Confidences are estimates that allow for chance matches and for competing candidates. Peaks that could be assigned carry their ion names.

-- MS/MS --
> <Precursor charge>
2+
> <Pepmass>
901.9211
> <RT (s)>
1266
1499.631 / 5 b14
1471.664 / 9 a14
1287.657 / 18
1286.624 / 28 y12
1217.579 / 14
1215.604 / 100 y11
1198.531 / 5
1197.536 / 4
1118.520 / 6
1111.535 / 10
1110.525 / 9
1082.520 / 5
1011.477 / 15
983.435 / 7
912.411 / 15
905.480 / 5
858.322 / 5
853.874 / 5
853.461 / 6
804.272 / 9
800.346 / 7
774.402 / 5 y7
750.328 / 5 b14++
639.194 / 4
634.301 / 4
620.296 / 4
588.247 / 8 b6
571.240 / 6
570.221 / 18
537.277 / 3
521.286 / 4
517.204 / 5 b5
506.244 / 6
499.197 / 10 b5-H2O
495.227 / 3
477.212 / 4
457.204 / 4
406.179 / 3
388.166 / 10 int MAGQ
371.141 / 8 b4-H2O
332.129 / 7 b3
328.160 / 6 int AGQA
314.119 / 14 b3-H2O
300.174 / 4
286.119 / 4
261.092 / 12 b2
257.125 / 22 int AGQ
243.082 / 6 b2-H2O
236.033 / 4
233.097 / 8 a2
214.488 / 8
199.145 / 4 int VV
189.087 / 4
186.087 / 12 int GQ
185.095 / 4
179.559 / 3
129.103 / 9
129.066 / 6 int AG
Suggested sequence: EMAGQAPSQEDRAQVVS
Posterior probability: 90%
Close rivals: none close
Modifications: none; Theoretical neutral mass: 1801.8265 Da; Matched intensity: 54%; Protein's organism: Homo sapiens; Observed mass: 1801.828 Da; Residues the ladder does not order: E1-M2, G4-Q5, P7-E10, D11-Q14, V15-S17

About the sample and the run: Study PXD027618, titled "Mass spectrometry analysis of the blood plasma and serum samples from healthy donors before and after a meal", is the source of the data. The specimen is from Homo sapiens. The sample: material: blood serum; clinical group: healthy; extract: endogenous peptides (below 10 kDa ultrafiltrate, C18 desalted). A protease was not used on the sample before the peptides were measured. Data were collected on Q Exactive HF.